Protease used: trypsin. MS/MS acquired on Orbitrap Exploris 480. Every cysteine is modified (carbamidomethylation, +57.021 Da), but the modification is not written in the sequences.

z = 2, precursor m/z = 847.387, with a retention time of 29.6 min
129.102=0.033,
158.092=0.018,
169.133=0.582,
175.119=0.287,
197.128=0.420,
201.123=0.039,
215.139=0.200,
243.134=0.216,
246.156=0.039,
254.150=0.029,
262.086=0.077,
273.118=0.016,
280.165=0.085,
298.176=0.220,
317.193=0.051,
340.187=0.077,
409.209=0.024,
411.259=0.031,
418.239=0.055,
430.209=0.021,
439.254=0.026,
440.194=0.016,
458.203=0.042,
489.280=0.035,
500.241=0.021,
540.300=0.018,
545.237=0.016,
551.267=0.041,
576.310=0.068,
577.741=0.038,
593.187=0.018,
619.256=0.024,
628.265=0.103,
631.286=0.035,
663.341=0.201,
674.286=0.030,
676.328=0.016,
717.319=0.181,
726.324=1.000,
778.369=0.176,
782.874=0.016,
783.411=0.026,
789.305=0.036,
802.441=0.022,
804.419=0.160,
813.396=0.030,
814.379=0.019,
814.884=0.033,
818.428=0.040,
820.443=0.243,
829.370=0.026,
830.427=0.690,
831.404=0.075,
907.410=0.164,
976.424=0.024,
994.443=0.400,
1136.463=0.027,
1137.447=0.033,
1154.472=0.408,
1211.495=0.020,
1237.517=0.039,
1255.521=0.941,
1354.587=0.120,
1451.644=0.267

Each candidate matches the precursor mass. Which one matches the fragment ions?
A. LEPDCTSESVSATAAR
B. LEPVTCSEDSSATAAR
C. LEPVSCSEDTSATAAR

B (LEPVTCSEDSSATAAR). Match counts for b and y ions: 11 for A, 21 for B and 14 for C.

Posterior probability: 0.99
Fragment annotation: 158.092 = y1-NH3; 169.133 = int(PV-CO); 175.119 = y1; 197.128 = int(PV); 201.123 = int(VT); 215.139 = a2; 243.134 = b2; 246.156 = y2; 262.086 = int(TC); 280.165 = int(PVT-H2O); 298.176 = int(PVT); 317.193 = y3; 340.187 = b3; 411.259 = a4; 418.239 = y4; 439.254 = b4; 458.203 = int(PVTC); 489.280 = y5; 540.300 = b5; 545.237 = int(PVTCS); 576.310 = y6; 577.741 = y11++; 619.256 = y12-H2O++; 628.265 = y12++; 663.341 = y7; 717.319 = y14-H2O++; 726.324 = y14++; 778.369 = y8; 907.410 = y9; 976.424 = y10-H2O; 994.443 = y10; 1136.463 = y11-H2O; 1137.447 = y11-NH3; 1154.472 = y11; 1237.517 = y12-H2O; 1255.521 = y12; 1354.587 = y13; 1451.644 = y14